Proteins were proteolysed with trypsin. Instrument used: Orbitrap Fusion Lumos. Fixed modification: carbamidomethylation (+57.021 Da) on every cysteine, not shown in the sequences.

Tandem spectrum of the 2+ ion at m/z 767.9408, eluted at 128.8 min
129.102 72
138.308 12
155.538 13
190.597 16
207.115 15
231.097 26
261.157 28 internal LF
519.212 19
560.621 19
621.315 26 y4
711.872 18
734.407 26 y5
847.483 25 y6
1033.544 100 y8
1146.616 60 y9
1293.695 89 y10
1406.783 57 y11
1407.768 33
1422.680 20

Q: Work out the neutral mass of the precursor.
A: Taking the proton mass 1.00728 off the m/z and then multiplying by 2 gives 1533.867 Da.

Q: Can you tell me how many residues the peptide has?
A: Residue count: 12.

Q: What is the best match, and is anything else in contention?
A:
1) KLFLGELIYPWR, probability 99%

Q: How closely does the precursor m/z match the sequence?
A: The calculated m/z equals 767.9427; accordingly, the error equals -2.4 ppm.

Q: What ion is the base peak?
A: m/z 1033.544 is identified as y8, representing the last 8 residues (GELIYPWR), charge 1+.